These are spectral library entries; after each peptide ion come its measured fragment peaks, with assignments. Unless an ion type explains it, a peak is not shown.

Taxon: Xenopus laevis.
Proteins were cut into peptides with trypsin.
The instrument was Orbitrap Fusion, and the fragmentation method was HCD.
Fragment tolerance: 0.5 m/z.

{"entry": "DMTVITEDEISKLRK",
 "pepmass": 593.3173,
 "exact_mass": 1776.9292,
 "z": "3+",
 "mz_array": [129.06, 147.14, 218.98, 247.07, 285.14, 330.13, 348.15, 437.32, 494.72, 609.95, 631.36, 666.50, 716.06, 744.46, 766.57, 873.58, 988.60, 989.49, 1117.55, 1118.63, 1218.75, 1219.67, 1331.75, 1332.60],
 "intensity_array": [37, 17, 54, 14, 14, 38, 25, 13, 23, 86, 38, 100, 37, 22, 46, 18, 17, 8, 12, 7, 20, 15, 9, 5],
 "ion": ["y1-18", "y1", "a2", "b2", "y2-18", "b3-18 or y8^3+", "b3", "y7^2+", "y8^2+", "y10^2+", "y5", "y11^2+", "y12^2+", "y6", "y13^2+", "y7", "y8", "y8 M+1", "y9", "y9 M+1", "y10", "y10 M+1", "y11", "y11 M+1"]}
ID confidence: firm

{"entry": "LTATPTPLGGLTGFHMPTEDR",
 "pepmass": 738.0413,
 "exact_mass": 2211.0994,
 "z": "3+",
 "mz_array": [175.10, 187.09, 197.16, 215.10, 258.21, 268.07, 290.18, 387.31, 466.25, 543.43, 595.89, 617.18, 709.66, 748.28, 814.62, 885.28, 886.39, 913.68, 1089.30, 1190.46, 1417.65],
 "intensity_array": [21, 27, 25, 32, 8, 37, 14, 6, 7, 17, 10, 31, 36, 13, 100, 16, 12, 57, 12, 13, 10],
 "ion": ["y1", "a2", "b2-18", "b2", "a3", "b3-18", "y2", "b4", "b5-18", "y15^3+", "y10^2+", "y5", "y13^2+", "y6", "y15^2+", "y7", "y7 M+1", "y17^2+", "y9", "y10", "y13"]}
ID confidence: firm